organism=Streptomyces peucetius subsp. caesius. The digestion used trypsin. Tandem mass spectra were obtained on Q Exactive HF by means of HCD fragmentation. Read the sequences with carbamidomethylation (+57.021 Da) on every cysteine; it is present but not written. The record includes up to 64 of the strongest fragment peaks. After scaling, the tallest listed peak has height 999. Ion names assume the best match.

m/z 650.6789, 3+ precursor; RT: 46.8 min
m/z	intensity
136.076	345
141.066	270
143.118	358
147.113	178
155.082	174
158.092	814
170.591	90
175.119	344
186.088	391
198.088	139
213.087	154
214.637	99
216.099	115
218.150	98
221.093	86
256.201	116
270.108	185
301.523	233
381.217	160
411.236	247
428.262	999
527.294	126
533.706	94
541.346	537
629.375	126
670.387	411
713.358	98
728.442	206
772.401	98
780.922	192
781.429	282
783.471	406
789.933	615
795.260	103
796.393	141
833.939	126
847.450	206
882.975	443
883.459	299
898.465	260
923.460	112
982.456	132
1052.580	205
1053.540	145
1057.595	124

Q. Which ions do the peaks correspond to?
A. {"y1": 175.119, "y4": 428.262, "y4(2+)": 214.637, "y5": 541.346, "y6": 670.387, "y7": 783.471, "y10": 1052.580, "y14(2+)": 789.933, "y15(2+)": 847.450, "y16(2+)": 882.975, "b2": 186.088, "y4-NH3": 411.236, "y14-H2O(2+)": 780.922, "y14-NH3(2+)": 781.429, "a2": 158.092, "int GP": 155.082, "int PD": 213.087, "int GPD": 270.108, "int QRLE": 527.294}

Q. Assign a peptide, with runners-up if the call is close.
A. NAADQRLEGPDIELPGVR
Assignment confidence: high, 90%
Also possible: nothing close

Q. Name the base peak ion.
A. The identity of the m/z 428.262 peak is y4: the last 4 residues (PGVR), charge 1+.